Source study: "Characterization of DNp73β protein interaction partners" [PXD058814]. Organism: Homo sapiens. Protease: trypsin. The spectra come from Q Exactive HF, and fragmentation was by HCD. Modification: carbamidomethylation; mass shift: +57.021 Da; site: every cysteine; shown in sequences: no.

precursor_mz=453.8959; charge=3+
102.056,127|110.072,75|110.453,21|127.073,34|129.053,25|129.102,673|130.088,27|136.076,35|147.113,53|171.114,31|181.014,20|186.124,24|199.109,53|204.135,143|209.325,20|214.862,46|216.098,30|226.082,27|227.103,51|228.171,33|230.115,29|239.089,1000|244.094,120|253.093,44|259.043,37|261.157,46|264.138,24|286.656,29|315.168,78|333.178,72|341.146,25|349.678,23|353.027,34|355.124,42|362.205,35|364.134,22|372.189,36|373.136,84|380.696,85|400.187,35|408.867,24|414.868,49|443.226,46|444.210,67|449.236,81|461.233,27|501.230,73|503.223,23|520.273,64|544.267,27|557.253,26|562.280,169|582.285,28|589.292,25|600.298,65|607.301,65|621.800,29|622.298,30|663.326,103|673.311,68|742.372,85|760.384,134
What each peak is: 147.113 is y1 +K, 204.135 is y2 +G, 333.178 is y3 +E, 461.233 is y4 +Q, 562.280 is y5 +T, 663.326 is y6 +T, 760.384 is y7 +P, 380.696 is y7²⁺, 228.171 is b2 +VK, 600.298 is b5 +NEE, 129.102 is y1-H2O, 130.088 is y1-NH3, 186.124 is y2-H2O, 315.168 is y3-H2O, 443.226 is y4-H2O, 444.210 is y4-NH3, 544.267 is y5-H2O, 742.372 is y7-H2O, 501.230 is y9-NH3²⁺, 621.800 is y11-H2O²⁺, 622.298 is y11-NH3²⁺, 582.285 is b5-H2O, 355.124 is internal-NEE-H2O, 372.189 is internal-KNE, 373.136 is internal-NEE, 557.253 is internal-PTTQE, 102.056 is E immonium
Call: VKNEEPTTQEGK
Posterior probability: 99%
PTMs: none; Calculated monoisotopic mass: 1358.6678 Da; Mass error: -1.4 ppm; Source protein: Cytospin-B (SPECC1, Q5M775); Protein's organism: Homo sapiens; Residues the ladder does not order: V1-K2, N3-E5